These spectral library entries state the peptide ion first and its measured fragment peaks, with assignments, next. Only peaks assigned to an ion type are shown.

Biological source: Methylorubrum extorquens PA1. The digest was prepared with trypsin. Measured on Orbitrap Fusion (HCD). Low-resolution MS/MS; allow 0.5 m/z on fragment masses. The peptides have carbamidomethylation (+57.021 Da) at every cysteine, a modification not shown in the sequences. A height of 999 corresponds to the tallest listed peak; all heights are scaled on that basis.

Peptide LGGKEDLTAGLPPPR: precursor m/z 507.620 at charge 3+
143.18; 38 a2
171.17; 27 b2
175.09; 47 y1
233.65; 308 y4^2
272.10; 133 y2
352.20; 25 y3-NH3
356.35; 22 b4
369.21; 162 y3
370.15; 22 y3 M+1
443.32; 28 b9^2
449.24; 50 y4-NH3
466.29; 999 y4
502.01; 139 p-H2O^3
579.40; 29 y5
600.37; 35 b6
601.45; 14 b6 M+1
636.35; 122 y6
637.36; 25 y6 M+1
707.55; 38 y7
713.48; 32 b7
814.47; 55 b8
942.51; 223 b10
943.49; 65 b10 M+1
Estimated confidence: confident, 99%

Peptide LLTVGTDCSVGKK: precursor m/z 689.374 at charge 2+
129.17; 112 y1-H2O
147.12; 42 y1
199.15; 520 a2
227.17; 334 b2
310.18; 147 b3-H2O
332.27; 152 y3
399.36; 38 a4
409.37; 201 b4-H2O
427.27; 43 b4
431.33; 52 y4
476.39; 142 y9^2
518.44; 38 y5
567.40; 195 b6-H2O
576.50; 471 y11^2
661.38; 109 y6-NH3
672.39; 129 a7
678.41; 118 y6
679.33; 62 y6 M+1
680.61; 175 p-H2O^2
894.58; 56 y8
933.55; 85 y9-H2O
951.52; 999 y9
952.56; 201 y9 M+1
1050.59; 189 y10
1133.55; 37 y11-H2O
1134.63; 54 y11-NH3
1151.66; 382 y11
1152.60; 80 y11 M+1
Estimated confidence: confident, 99%